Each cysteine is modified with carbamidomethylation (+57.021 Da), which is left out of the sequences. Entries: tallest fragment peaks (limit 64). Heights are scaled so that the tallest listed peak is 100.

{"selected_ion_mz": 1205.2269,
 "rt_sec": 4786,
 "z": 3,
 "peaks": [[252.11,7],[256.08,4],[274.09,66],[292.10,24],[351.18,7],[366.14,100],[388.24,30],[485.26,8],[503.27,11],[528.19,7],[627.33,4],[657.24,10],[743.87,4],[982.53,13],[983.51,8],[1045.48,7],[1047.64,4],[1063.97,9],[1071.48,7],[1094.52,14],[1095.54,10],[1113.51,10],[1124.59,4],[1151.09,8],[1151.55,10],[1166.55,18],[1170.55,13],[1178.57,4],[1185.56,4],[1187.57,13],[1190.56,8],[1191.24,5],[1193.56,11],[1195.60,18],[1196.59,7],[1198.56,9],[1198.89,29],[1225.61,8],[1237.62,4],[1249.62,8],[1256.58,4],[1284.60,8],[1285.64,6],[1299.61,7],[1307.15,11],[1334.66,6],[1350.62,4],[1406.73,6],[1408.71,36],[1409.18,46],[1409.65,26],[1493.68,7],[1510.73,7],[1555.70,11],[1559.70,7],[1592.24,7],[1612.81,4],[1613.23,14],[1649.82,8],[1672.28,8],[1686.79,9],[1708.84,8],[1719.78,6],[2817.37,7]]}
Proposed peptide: DTDRFSSHVGGTLGQ(+0.98)FYQEVLWGSPAASDDGRR isolated at M+1, about even, 50% or DTDRFSSHVGGTLGQFYQ(+0.98)EVLWGSPAASDDGRR isolated at M+1, less likely, 10%
Peak labels (first sequence):
- 388.24: y3
- 503.27: y4
- 743.87: y14^2
- 1284.60: y24^2
- 1094.52: y30^3
- 1166.55: y32^3
- 1045.48: b9
- 1559.70: b15
- 1063.97: b19^2
- 1113.51: b20^2
- 1555.70: b29^2
- 1613.23: b30^2
- 1719.78: b32^2
- 485.26: y4-18
- 1071.48: y11-17
- 1256.58: y12-18
- 1198.89: prec-18^3
- 351.18: internal HVGG

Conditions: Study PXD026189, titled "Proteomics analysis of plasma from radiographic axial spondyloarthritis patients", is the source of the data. The analysed material came from Homo sapiens. Experimental condition: material: depleted plasma; treatment: adalimumab; clinical group: axial spondyloarthritis, non-responder. Cleavage enzyme: trypsin. What were the spectra measured on? Q Exactive HF.